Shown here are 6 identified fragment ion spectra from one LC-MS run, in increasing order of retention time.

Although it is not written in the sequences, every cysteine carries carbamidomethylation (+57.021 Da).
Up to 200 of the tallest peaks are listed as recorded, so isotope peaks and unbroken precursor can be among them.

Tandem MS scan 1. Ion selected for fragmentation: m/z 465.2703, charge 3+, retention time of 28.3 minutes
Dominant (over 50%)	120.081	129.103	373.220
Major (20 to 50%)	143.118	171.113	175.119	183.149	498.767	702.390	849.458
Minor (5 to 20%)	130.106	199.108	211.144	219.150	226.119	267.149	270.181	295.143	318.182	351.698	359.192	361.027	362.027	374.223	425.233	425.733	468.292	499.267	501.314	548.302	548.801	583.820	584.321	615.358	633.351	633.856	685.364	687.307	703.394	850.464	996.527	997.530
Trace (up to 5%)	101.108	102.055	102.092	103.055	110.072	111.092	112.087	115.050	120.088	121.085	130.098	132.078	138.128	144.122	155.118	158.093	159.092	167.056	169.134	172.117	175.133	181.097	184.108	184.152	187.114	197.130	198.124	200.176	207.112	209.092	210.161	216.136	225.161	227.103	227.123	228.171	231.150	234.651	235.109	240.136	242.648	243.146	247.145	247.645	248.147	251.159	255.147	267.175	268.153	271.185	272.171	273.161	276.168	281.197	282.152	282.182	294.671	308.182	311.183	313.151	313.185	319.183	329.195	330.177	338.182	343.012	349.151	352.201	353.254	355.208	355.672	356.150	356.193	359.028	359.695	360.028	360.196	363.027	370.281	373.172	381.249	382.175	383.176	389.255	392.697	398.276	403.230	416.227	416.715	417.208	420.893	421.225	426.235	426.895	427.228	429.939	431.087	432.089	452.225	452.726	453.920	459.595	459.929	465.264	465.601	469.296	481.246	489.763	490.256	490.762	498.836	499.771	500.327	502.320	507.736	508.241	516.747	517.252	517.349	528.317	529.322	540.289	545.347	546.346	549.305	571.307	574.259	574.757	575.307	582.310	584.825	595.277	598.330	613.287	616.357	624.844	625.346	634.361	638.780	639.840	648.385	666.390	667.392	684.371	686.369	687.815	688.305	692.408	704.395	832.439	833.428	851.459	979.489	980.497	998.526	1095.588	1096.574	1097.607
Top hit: KVAVFFSNKPTR
Probability: 99%
Alternative assignments: none in contention
Theoretical neutral mass: 1392.7878 Da
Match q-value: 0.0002
Observed mass: 1392.789 Da
Peak annotations:
101.108,a1+
112.087,immonium R-NH3
120.081,immonium F
121.085,immonium F isotope
143.118,int. VA-CO
144.122,int. VA-CO isotope
158.093,y1-NH3+
171.113,int. VA
172.117,int. VA isotope
175.119,y1+
181.097,int. PT-H2O
187.114,y3++
199.108,int. PT
200.176,a2+
207.112,int. FS-CO
210.161,b2-H2O+
211.144,b2-NH3+
219.150,int. VF-CO
228.171,b2+
235.109,int. FS
242.648,y4-NH3++
243.146,int. NK
247.145,int. VF
248.147,int. VF isotope
251.159,y4++
267.149,int. FF-CO
268.153,int. FF-CO isotope
270.181,int. VAV
271.185,int. VAV isotope
276.168,y2+
281.197,b3-H2O+
282.182,b3-NH3+
295.143,int. FF
308.182,y5++
318.182,int. AVF
319.183,int. AVF isotope
330.177,int. SNK
349.151,int. FSN
351.698,y6++
352.201,y6++ isotope
355.208,y3-H2O+
356.193,y3-NH3+
370.281,a4+
373.220,y3+
374.223,y3+ isotope
381.249,b4-NH3+
382.175,int. FFS
398.276,b4+
416.227,y7-H2O++
416.715,y7-NH3++
425.233,y7++
425.733,y7++ isotope
426.235,y7++ 2nd isotope
427.228,int. SNKP
459.595,p-NH3+++
459.929,p-NH3+++ isotope
481.246,int. VFFS
489.763,y8-H2O++
490.256,y8-NH3++
490.762,y8-NH3++ isotope
498.767,y8++
499.267,y8++ isotope
499.771,y8++ 2nd isotope
501.314,y4+
502.320,y4+ isotope
517.349,a5+
528.317,b5-NH3+
529.322,b5-NH3+ isotope
545.347,b5+
546.346,b5+ isotope
548.302,y9++
548.801,y9++ isotope
549.305,y9++ 2nd isotope
575.307,y10-NH3++
583.820,y10++
584.321,y10++ isotope
584.825,y10++ 2nd isotope
598.330,y5-NH3+
615.358,y5+
616.357,y5+ isotope
624.844,y11-NH3++
625.346,y11-NH3++ isotope
633.351,y11++
633.856,y11++ isotope
634.361,y11++ 2nd isotope
685.364,y6-NH3+
686.369,y6-NH3+ isotope
692.408,b6+
702.390,y6+
703.394,y6+ isotope
704.395,y6+ 2nd isotope
832.439,y7-NH3+
849.458,y7+
850.464,y7+ isotope
996.527,y8+
997.530,y8+ isotope
998.526,y8+ 2nd isotope
1095.588,y9+

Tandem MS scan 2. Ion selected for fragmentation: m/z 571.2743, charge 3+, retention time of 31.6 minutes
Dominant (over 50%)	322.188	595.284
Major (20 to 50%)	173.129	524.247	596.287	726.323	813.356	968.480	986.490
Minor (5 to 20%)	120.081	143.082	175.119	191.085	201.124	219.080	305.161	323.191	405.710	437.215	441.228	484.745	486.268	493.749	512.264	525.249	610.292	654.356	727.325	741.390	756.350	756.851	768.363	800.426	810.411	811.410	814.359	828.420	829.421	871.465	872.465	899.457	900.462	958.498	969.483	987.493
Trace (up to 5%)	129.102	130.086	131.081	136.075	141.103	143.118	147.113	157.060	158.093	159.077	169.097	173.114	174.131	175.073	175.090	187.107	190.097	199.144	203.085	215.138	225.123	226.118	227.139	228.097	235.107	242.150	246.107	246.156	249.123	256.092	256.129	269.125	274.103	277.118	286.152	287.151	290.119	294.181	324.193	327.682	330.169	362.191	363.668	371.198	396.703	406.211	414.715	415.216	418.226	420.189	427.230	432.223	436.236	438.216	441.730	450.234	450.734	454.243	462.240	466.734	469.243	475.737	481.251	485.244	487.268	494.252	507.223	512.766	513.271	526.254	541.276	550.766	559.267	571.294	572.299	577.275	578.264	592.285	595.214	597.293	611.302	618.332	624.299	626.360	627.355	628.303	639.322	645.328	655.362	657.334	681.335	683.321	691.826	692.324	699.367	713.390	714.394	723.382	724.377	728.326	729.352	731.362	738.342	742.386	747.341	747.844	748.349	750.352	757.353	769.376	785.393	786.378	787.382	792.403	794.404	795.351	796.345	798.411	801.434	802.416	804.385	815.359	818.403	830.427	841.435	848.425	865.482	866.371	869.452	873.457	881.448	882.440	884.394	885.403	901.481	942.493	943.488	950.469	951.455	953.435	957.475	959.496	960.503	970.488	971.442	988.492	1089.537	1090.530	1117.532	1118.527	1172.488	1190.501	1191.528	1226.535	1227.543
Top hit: SLERPASSASMASDFR
Probability: 99%
Alternative assignments: none in contention
Theoretical neutral mass: 1710.7995 Da
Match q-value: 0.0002
Observed mass: 1710.801 Da
Peak annotations:
120.081,immonium F
131.081,int. AS-CO
141.103,int. PA-CO
157.060,int. SS-H2O
158.093,y1-NH3+
159.077,int. AS
169.097,int. PA
173.129,a2+
174.131,a2+ isotope
175.073,int. SS
175.090,int. MA-CO
175.119,y1+
191.085,int. SM-CO
201.124,b2+
203.085,int. MA
219.080,int. SM
228.097,int. ASS-H2O
246.107,int. ASS
256.092,int. ASD-H2O
256.129,int. PAS
274.103,int. ASD
286.152,int. ER
290.119,int. ASM
305.161,y2-NH3+
322.188,y2+
323.191,y2+ isotope
324.193,y2+ 2nd isotope
327.682,b6++
330.169,b3+
362.191,b7-H2O++
363.668,y6++
371.198,b7++
405.710,b8-H2O++
406.211,b8-H2O++ isotope
414.715,b8++
415.216,b8++ isotope
420.189,y3-NH3+
437.215,y3+
438.216,y3+ isotope
441.228,b9-H2O++
441.730,b9-H2O++ isotope
450.234,b9++
450.734,b9++ isotope
454.243,int. ERPA
469.243,b4-NH3+
484.745,b10-H2O++
485.244,b10-H2O++ isotope
486.268,b4+
487.268,b4+ isotope
493.749,b10++
494.252,b10++ isotope
507.223,y4-NH3+
524.247,y4+
525.249,y4+ isotope
526.254,y4+ 2nd isotope
559.267,b11++
577.275,y5-H2O+
595.284,y5+
596.287,y5+ isotope
597.293,y5+ 2nd isotope
626.360,a6+
654.356,b6+
655.362,b6+ isotope
683.321,y13-NH3++
691.826,y13++
692.324,y13++ isotope
713.390,a7+
714.394,a7+ isotope
723.382,b7-H2O+
726.323,y6+
727.325,y6+ isotope
728.326,y6+ 2nd isotope
741.390,b7+
747.341,y14-H2O++
747.844,y14-H2O++ isotope
748.349,y14-H2O++ 2nd isotope
756.350,y14++
756.851,y14++ isotope
757.353,y14++ 2nd isotope
795.351,y7-H2O+
800.426,a8+
801.434,a8+ isotope
804.385,y15-NH3++
810.411,b8-H2O+
811.410,b8-H2O+ isotope
813.356,y7+
814.359,y7+ isotope
815.359,y7+ 2nd isotope
828.420,b8+
829.421,b8+ isotope
830.427,b8+ 2nd isotope
871.465,a9+
872.465,a9+ isotope
881.448,b9-H2O+
882.440,b9-NH3+
884.394,y8+
885.403,y8+ isotope
899.457,b9+
900.462,b9+ isotope
958.498,a10+
959.496,a10+ isotope
960.503,a10+ 2nd isotope
968.480,b10-H2O+
969.483,b10-H2O+ isotope
970.488,b10-H2O+ 2nd isotope
986.490,b10+
987.493,b10+ isotope
988.492,b10+ 2nd isotope
1089.537,a11+
1117.532,b11+
1118.527,b11+ isotope

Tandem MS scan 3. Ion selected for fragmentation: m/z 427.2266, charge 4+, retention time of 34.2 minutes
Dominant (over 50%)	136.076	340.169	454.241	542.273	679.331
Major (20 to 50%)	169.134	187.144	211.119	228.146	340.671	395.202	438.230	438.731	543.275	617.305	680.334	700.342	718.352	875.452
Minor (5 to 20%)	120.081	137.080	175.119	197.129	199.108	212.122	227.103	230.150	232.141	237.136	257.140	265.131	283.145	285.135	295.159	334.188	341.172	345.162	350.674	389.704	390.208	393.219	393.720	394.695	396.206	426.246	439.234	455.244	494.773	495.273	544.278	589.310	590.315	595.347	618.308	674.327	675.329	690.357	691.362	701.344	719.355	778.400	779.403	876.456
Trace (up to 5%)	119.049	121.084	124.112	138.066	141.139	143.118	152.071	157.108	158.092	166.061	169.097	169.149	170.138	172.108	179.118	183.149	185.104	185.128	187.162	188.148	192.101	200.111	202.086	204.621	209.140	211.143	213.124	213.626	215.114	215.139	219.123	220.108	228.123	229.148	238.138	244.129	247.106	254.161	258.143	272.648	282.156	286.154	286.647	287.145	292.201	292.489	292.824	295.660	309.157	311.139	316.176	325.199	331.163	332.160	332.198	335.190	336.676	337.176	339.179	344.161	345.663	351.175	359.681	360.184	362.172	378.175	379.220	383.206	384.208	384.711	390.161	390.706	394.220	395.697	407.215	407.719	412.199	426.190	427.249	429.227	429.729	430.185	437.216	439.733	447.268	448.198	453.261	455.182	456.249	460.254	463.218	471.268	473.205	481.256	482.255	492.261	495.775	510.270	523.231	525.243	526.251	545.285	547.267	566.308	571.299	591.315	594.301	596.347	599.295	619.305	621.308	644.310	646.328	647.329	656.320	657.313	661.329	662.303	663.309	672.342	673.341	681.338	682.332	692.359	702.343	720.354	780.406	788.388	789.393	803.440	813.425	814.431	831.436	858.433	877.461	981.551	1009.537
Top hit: ARPEYTLPVHFYGR
Probability: 99%
Alternative assignments: none in contention
Theoretical neutral mass: 1704.8736 Da
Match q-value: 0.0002
Observed mass: 1704.877 Da
Peak annotations:
120.081,immonium F
121.084,immonium F isotope
136.076,immonium Y
137.080,immonium Y isotope
157.108,y1-H2O+
158.092,y1-NH3+
169.134,int. PV-CO
170.138,int. PV-CO isotope
175.119,y1+
183.149,int. LP-CO
187.144,int. TL-CO
188.148,int. TL-CO isotope
197.129,int. PV
199.108,int. PE-CO
200.111,int. PE-CO isotope
209.140,int. VH-CO
211.119,b2-NH3+
211.143,int. LP
212.122,b2-NH3+ isotope
213.124,b2-NH3+ 2nd isotope
215.114,y2-NH3+
215.139,int. TL
227.103,int. PE
228.146,b2+
229.148,b2+ isotope
232.141,y2+
237.136,int. VH
238.138,int. VH isotope
254.161,int. RP
257.140,int. HF-CO
258.143,int. HF-CO isotope
283.145,int. FY-CO
285.135,int. HF
292.489,y7+++
292.824,y7+++ isotope
309.157,b5++
311.139,int. FY
325.199,b3+
334.188,int. PVH
335.190,int. PVH isotope
340.169,y5++
340.671,y5++ isotope
341.172,y5++ 2nd isotope
350.674,b6-H2O++
351.175,b6-H2O++ isotope
359.681,b6++
360.184,b6++ isotope
378.175,y3-NH3+
383.206,int. RPE
389.704,y6++
390.208,y6++ isotope
390.706,y6++ 2nd isotope
395.202,y3+
396.206,y3+ isotope
407.215,b7-H2O++
407.719,b7-H2O++ isotope
426.246,a4+
427.249,a4+ isotope
437.216,b4-NH3+
438.230,y7++
438.731,y7++ isotope
439.234,y7++ 2nd isotope
439.733,y7++ 3rd isotope
448.198,int. HFY
454.241,b4+
455.244,b4+ isotope
456.249,b4+ 2nd isotope
481.256,int. PVHF
482.255,int. PVHF isotope
494.773,y8++
495.273,y8++ isotope
495.775,y8++ 2nd isotope
525.243,y4-NH3+
526.251,y4-NH3+ isotope
542.273,y4+
543.275,y4+ isotope
544.278,y4+ 2nd isotope
545.285,y4+ 3rd isotope
547.267,int. VHFY
589.310,a5+
590.315,a5+ isotope
591.315,a5+ 2nd isotope
599.295,b5-H2O+
617.305,b5+
618.308,b5+ isotope
662.303,y5-NH3+
663.309,y5-NH3+ isotope
679.331,y5+
680.334,y5+ isotope
681.338,y5+ 2nd isotope
690.357,a6+
691.362,a6+ isotope
692.359,a6+ 2nd isotope
700.342,b6-H2O+
701.344,int. PVHFYG
702.343,int. PVHFYG isotope
718.352,b6+
719.355,b6+ isotope
720.354,b6+ 2nd isotope
778.400,y6+
779.403,y6+ isotope
780.406,y6+ 2nd isotope
803.440,a7+
813.425,b7-H2O+
814.431,b7-H2O+ isotope
831.436,b7+
858.433,y7-NH3+
875.452,y7+
876.456,y7+ isotope
877.461,y7+ 2nd isotope

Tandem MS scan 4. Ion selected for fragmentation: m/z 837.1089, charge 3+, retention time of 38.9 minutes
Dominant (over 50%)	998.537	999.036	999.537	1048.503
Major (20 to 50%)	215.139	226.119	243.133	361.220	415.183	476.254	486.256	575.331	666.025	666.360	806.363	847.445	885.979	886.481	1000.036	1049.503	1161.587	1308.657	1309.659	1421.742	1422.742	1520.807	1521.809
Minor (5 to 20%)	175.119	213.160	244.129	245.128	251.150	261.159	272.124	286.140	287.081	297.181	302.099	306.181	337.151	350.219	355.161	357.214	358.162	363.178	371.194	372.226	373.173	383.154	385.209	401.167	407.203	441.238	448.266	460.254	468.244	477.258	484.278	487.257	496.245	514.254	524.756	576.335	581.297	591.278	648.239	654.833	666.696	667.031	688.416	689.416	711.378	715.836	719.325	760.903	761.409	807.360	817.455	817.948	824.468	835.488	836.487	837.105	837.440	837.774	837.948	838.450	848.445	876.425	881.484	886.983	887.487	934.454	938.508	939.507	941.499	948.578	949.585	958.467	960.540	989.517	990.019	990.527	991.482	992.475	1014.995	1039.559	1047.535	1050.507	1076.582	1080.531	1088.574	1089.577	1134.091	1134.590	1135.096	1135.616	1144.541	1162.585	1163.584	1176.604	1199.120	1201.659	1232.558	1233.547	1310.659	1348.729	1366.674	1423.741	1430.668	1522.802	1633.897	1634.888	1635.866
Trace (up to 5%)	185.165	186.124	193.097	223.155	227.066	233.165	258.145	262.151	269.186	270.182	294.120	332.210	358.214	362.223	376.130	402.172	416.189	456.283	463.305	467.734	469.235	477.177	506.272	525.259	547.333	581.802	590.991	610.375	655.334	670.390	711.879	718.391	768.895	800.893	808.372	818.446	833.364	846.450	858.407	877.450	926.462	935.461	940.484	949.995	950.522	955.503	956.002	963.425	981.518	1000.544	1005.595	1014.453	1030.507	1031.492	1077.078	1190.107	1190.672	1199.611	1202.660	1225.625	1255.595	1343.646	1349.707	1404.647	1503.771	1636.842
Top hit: IEDGVPQHLVLFLGGKSQDDVSR
Probability: 99%
Alternative assignments: none in contention
Theoretical neutral mass: 2508.2973 Da
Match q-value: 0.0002
Observed mass: 2508.305 Da
Peak annotations:
175.119,y1+
185.165,int. LV-CO
186.124,int. GK
213.160,int. LV
215.139,a2+
223.155,int. HL-CO
226.119,int. PQ
233.165,int. LF-CO
243.133,b2+
245.128,y2-NH3+
251.150,int. HL
261.159,int. LF
262.151,y2+
272.124,int. DGV
302.099,int. EDG
350.219,int. HLV
358.162,b3+
361.220,y3+
362.223,y3+ isotope
363.178,int. PQH
401.167,int. EDGV
402.172,int. EDGV isotope
415.183,b4+
416.189,b4+ isotope
463.305,int. HLVL
467.734,y8++
486.256,b9-H2O++
496.245,y9++
514.254,b5+
524.756,y10++
525.259,y10++ isotope
575.331,int. PQHLV
576.335,int. PQHLV isotope
581.297,y11++
581.802,y11++ isotope
591.278,y5+
654.833,y12++
655.334,y12++ isotope
688.416,int. PQHLVL
689.416,int. PQHLVL isotope
711.378,y13++
711.879,y13++ isotope
760.903,y14++
761.409,y14++ isotope
806.363,y7+
807.360,y7+ isotope
817.455,y15++
837.105,p+++
837.440,p+++ isotope
837.774,p+++ 2nd isotope
858.407,b8-H2O+
876.425,b8+
885.979,y16++
886.481,y16++ isotope
886.983,y16++ 2nd isotope
887.487,y16++ 3rd isotope
934.454,y8+
935.461,y8+ isotope
941.499,y17-NH3++
989.517,b9+
990.527,b9+ isotope
991.482,y9+
998.537,y18++
999.036,y18++ isotope
999.537,y18++ 2nd isotope
1000.036,y18++ 3rd isotope
1039.559,y19-NH3++
1048.503,y10+
1049.503,y10+ isotope
1050.507,y10+ 2nd isotope
1076.582,y20++
1077.078,y20++ isotope
1088.574,b10+
1089.577,b10+ isotope
1134.091,y21++
1134.590,y21++ isotope
1135.096,y21++ 2nd isotope
1161.587,y11+
1162.585,y11+ isotope
1163.584,y11+ 2nd isotope
1190.107,y22-NH3++
1201.659,b11+
1202.660,b11+ isotope
1308.657,y12+
1309.659,y12+ isotope
1310.659,y12+ 2nd isotope
1348.729,b12+
1421.742,y13+
1422.742,y13+ isotope
1423.741,y13+ 2nd isotope
1503.771,y14-NH3+
1520.807,y14+
1521.809,y14+ isotope
1522.802,y14+ 2nd isotope
1633.897,y15+
1634.888,y15+ isotope

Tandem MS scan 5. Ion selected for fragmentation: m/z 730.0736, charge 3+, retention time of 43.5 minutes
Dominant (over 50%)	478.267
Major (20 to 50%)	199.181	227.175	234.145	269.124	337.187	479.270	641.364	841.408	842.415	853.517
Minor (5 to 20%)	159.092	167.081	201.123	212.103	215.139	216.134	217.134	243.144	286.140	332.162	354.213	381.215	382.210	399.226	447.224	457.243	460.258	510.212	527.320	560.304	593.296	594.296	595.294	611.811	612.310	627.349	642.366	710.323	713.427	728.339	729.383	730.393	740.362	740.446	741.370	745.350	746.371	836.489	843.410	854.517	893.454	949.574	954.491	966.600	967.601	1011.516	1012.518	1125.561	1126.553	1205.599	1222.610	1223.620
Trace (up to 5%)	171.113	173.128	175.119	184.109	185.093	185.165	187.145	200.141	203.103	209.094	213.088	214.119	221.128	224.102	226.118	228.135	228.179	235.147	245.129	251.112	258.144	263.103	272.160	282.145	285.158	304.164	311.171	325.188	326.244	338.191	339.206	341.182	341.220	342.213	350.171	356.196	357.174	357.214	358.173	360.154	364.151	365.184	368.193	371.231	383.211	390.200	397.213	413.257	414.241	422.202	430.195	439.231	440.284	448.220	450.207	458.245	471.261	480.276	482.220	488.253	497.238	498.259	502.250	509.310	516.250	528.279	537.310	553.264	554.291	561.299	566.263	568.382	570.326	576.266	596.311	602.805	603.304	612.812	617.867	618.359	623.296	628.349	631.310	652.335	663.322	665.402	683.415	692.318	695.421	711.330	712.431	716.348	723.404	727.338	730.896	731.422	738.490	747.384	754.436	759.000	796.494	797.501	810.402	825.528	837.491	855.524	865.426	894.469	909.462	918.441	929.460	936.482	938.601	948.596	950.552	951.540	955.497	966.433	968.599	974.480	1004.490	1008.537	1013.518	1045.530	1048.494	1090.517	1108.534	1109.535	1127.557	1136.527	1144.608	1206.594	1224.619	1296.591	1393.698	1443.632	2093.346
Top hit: ILVNKDIGLPNGLTFDPFSK
Probability: 99%
Alternative assignments: none in contention
Theoretical neutral mass: 2187.1940 Da
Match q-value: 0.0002
Observed mass: 2187.199 Da
Peak annotations:
171.113,int. IG
184.109,int. PN-CO
185.093,int. DP-CO
187.145,int. LT-CO
199.181,a2+
212.103,int. PN
213.088,int. DP
214.119,int. VN
215.139,int. LT
216.134,y2-H2O+
217.134,int. PF-CO
227.175,b2+
228.179,b2+ isotope
234.145,y2+
235.147,y2+ isotope
243.144,int. NK
245.129,int. PF
263.103,int. FD
269.124,int. PNG
272.160,int. GLT
285.158,int. NGL
286.140,int. DIG
325.188,int. LPN
326.244,b3+
332.162,int. PFS
342.213,b6++
357.214,int. KDI
358.173,int. NKD
360.154,int. FDP
364.151,int. TFD
381.215,y3+
382.210,int. GLPN
383.211,int. GLPN isotope
399.226,int. DIGL
440.284,b4+
457.243,int. VNKD
458.245,int. VNKD isotope
460.258,y4-H2O+
478.267,y4+
479.270,y4+ isotope
480.276,y4+ 2nd isotope
568.382,b5+
576.266,y5-NH3+
593.296,y5+
594.296,y5+ isotope
602.805,y11-H2O++
603.304,y11-H2O++ isotope
611.811,y11++
612.310,y11++ isotope
612.812,y11++ 2nd isotope
617.867,b12++
665.402,b6-H2O+
683.415,b6+
740.362,y6+
741.370,y6+ isotope
796.494,b7+
797.501,b7+ isotope
836.489,b8-NH3+
837.491,b8-NH3+ isotope
841.408,y7+
842.415,y7+ isotope
853.517,b8+
854.517,b8+ isotope
855.524,b8+ 2nd isotope
936.482,y8-H2O+
938.601,a9+
948.596,b9-H2O+
949.574,b9-NH3+
954.491,y8+
955.497,y8+ isotope
966.600,b9+
967.601,b9+ isotope
968.599,b9+ 2nd isotope
1011.516,y9+
1012.518,y9+ isotope
1013.518,y9+ 2nd isotope
1108.534,y10-NH3+
1109.535,y10-NH3+ isotope
1125.561,y10+
1222.610,y11+
1223.620,y11+ isotope
1224.619,y11+ 2nd isotope

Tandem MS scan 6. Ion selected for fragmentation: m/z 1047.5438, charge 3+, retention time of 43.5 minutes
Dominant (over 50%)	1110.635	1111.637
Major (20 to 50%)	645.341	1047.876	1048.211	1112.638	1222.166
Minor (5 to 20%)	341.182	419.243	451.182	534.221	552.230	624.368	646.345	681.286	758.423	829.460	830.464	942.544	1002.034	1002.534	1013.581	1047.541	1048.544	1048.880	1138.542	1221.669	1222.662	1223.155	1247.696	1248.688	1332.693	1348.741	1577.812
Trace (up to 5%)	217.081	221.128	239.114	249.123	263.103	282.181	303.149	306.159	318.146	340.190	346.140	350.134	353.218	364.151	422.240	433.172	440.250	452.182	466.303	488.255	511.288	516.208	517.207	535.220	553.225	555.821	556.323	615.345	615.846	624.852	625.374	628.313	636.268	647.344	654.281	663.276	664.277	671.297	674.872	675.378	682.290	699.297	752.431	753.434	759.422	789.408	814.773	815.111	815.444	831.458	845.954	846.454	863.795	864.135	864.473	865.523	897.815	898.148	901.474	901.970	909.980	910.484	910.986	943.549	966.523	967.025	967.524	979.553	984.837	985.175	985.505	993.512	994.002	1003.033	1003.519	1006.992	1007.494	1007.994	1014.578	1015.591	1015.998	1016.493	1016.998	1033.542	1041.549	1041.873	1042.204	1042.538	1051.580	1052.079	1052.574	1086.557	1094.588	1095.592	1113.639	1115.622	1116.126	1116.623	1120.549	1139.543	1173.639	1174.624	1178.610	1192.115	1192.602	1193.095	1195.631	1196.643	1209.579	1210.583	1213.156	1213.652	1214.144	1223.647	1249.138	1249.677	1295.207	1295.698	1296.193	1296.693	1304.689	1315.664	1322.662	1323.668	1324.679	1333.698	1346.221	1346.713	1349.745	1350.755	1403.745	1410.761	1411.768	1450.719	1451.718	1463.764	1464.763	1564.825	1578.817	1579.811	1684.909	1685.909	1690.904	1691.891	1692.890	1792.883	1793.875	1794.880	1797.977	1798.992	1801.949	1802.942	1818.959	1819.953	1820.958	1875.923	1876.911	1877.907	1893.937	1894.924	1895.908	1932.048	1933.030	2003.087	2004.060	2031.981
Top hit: TSFDTFPDKVAIQLNDTHPALAIPELMR
Probability: 99%
Alternative assignments: none in contention
Theoretical neutral mass: 3139.6012 Da
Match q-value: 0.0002
Observed mass: 3139.610 Da
Peak annotations:
217.081,int. DT
221.128,int. TF-CO
239.114,int. TH
249.123,int. TF
263.103,int. FD
282.181,int. PAL
306.159,y2+
318.146,b3-H2O+
340.190,int. IPE
341.182,int. PDK
346.140,int. FDT-H2O
350.134,int. SFD
353.218,int. PALA
364.151,int. FDT
419.243,y3+
433.172,b4-H2O+
440.250,int. PDKV
451.182,b4+
452.182,b4+ isotope
466.303,int. PALAI
488.255,int. FPDK
511.288,int. PDKVA
534.221,b5-H2O+
535.220,b5-H2O+ isotope
552.230,b5+
555.821,y10++
556.323,y10++ isotope
615.345,y11-H2O++
615.846,y11-H2O++ isotope
624.368,int. PDKVAI
625.374,int. PDKVAI isotope
628.313,y5-NH3+
645.341,y5+
646.345,y5+ isotope
647.344,y5+ 2nd isotope
674.872,y12++
675.378,y12++ isotope
681.286,b6-H2O+
682.290,b6-H2O+ isotope
699.297,b6+
758.423,y6+
759.422,y6+ isotope
789.408,y14++
829.460,y7+
830.464,y7+ isotope
845.954,y15++
846.454,y15++ isotope
901.474,y16-NH3++
901.970,y16-NH3++ isotope
909.980,y16++
910.484,y16++ isotope
910.986,y16++ 2nd isotope
942.544,y8+
943.549,y8+ isotope
966.523,y17++
967.025,y17++ isotope
967.524,y17++ 2nd isotope
1002.034,y18++
1002.534,y18++ isotope
1003.033,y18++ 2nd isotope
1006.992,b18-H2O++
1007.494,b18-NH3++
1007.994,b18-NH3++ isotope
1013.581,y9+
1014.578,y9+ isotope
1015.591,y9+ 2nd isotope
1015.998,b18++
1016.493,b18++ isotope
1016.998,b18++ 2nd isotope
1041.549,p-H2O+++
1041.873,p-NH3+++
1042.204,p-NH3+++ isotope
1042.538,p-NH3+++ 2nd isotope
1047.541,p+++
1047.876,p+++ isotope
1048.211,p+++ 2nd isotope
1048.544,p+++ 3rd isotope
1051.580,y19++
1052.079,y19++ isotope
1052.574,y19++ 2nd isotope
1110.635,y10+
1111.637,y10+ isotope
1112.638,y10+ 2nd isotope
1113.639,y10+ 3rd isotope
1115.622,y20++
1116.126,y20++ isotope
1116.623,y20++ 2nd isotope
1138.542,b10+
1139.543,b10+ isotope
1192.115,b22++
1209.579,b11+
1210.583,b11+ isotope
1213.156,y22-NH3++
1213.652,y22-NH3++ isotope
1214.144,y22-NH3++ 2nd isotope
1221.669,y22++
1222.166,y22++ isotope
1222.662,y22++ 2nd isotope
1223.155,y22++ 3rd isotope
1247.696,y11+
1248.688,y11+ isotope
1295.207,y23++
1295.698,y23++ isotope
1296.193,y23++ 2nd isotope
1296.693,y23++ 3rd isotope
1322.662,b12+
1323.668,b12+ isotope
1324.679,b12+ 2nd isotope
1348.741,y12+
1349.745,y12+ isotope
1350.755,y12+ 2nd isotope
1450.719,b13+
1451.718,b13+ isotope
1463.764,y13+
1464.763,y13+ isotope
1577.812,y14+
1578.817,y14+ isotope
1579.811,y14+ 2nd isotope
1690.904,y15+
1792.883,b16+
1793.875,b16+ isotope
1794.880,b16+ 2nd isotope
1818.959,y16+
1819.953,y16+ isotope
1820.958,y16+ 2nd isotope
1875.923,b17-H2O+
1876.911,b17-H2O+ isotope
1877.907,b17-H2O+ 2nd isotope
1893.937,b17+
1932.048,y17+
2003.087,y18+

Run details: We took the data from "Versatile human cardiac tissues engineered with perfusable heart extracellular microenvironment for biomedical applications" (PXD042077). The biological material was derived from Sus scrofa domesticus. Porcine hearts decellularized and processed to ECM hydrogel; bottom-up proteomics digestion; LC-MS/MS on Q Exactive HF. Sample details: material: decellularized heart extracellular matrix hydrogel. The digest was prepared with trypsin. MS instrument: Q Exactive HF | fragmentation: HCD.